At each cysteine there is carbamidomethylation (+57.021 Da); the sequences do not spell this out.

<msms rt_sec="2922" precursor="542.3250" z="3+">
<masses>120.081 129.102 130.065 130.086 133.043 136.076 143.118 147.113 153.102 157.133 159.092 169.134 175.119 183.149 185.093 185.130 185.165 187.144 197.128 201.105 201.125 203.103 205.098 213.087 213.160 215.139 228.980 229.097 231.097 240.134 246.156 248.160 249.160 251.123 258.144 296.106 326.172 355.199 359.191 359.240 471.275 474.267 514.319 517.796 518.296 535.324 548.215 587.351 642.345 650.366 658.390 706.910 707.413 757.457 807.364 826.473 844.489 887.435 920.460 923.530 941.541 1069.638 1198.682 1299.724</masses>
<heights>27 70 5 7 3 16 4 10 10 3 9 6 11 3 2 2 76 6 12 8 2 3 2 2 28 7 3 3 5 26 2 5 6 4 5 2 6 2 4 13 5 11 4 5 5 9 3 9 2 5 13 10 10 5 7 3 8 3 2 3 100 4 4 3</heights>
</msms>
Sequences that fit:
1) LVITEKPSVALDIAR (0.99)
Modified residues: none
Molecular formula: C73H129N19O22
Theoretical neutral mass: 1623.9560 Da
Error: -1.7 ppm
Bond coverage: 13 of 14
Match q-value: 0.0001
Neutral mass: 1623.953 Da
Order not fixed by the main ion series: L1-V2
Peak assignments: 175.119 y1, 246.156 y2, 359.240 y3, 474.267 y4, 587.351 y5, 658.390 y6, 757.457 y7, 844.489 y8, 941.541 y9, 471.275 y9^2+, 1069.638 y10, 535.324 y10^2+, 1198.682 y11, 1299.724 y12, 650.366 y12^2+, 706.910 y13^2+, 213.160 b2, 826.473 y8-18, 923.530 y9-18, 185.165 a2, 157.133 int AL-28, 185.093 int PS, 185.130 int AL, 187.144 int IT-28, 197.128 int IT-18, 203.103 int TE-28, 213.087 int TE-18, 215.139 int IT, 231.097 int TE, 240.134 int EK-18, 258.144 int EK, 355.199 int EKP, 359.191 int TEK, 707.413 y13^2+ 13C

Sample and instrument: Sample conditions: organism: Metallosphaera javensis; material: whole cells; treatment: none (host monoculture). Peptides were produced with trypsin as the protease. Fragment spectra were generated by HCD and measured on Orbitrap Exploris 480.